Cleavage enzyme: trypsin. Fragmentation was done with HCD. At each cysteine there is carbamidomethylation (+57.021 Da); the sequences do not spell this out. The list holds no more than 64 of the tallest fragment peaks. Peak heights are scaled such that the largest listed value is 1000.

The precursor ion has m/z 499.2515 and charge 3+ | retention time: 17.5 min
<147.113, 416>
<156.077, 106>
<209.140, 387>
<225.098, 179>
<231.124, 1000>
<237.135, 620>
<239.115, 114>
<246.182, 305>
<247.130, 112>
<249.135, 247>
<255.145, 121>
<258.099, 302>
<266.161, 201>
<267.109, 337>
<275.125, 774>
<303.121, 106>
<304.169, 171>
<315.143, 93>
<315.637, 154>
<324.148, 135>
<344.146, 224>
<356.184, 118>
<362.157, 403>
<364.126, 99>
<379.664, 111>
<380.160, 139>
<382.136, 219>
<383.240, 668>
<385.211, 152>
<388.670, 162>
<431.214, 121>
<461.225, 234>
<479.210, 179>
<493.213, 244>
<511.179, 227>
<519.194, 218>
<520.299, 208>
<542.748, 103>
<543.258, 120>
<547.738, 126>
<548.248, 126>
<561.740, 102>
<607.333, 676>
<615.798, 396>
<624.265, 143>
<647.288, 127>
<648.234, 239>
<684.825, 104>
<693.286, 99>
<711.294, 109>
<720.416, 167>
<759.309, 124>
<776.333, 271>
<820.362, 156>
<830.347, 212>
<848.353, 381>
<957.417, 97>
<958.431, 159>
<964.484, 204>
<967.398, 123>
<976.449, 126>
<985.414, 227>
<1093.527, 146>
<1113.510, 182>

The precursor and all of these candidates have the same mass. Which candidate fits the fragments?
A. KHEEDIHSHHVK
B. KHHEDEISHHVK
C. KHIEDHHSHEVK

Answer: B (KHHEDEISHHVK). b and y ions with a match: 10 for A, 17 for B and 4 for C.

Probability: 0.99
Ions assigned:
- 147.11: y1
- 246.18: y2
- 383.24: y3
- 520.30: y4
- 607.33: y5
- 304.17: y5++
- 720.42: y6
- 964.48: y8
- 1093.53: y9
- 615.80: y10++
- 266.16: b2
- 647.29: b5
- 324.15: b5++
- 776.33: b6
- 388.67: b6++
- 976.45: b8
- 1113.51: b9
- 249.14: b2-NH3
- 385.21: b3-H2O
- 315.14: b5-H2O++
- 315.64: b5-NH3++
- 759.31: b6-NH3
- 379.66: b6-H2O++
- 380.16: b6-NH3++
- 958.43: b8-H2O
- 548.25: b9-H2O++
- 209.14: int(HV-CO)
- 225.10: int(SH)
- 237.14: int(HV)
- 239.12: int(HE-CO)
- 247.13: int(HH-CO)
- 267.11: int(HE)
- 275.13: int(HH)
- 344.15: int(SHH-H2O)
- 362.16: int(SHH)
- 364.13: int(HED-H2O)
- 382.14: int(HED)
- 461.23: int(SHHV)
- 511.18: int(HEDE)
- 519.19: int(HHED)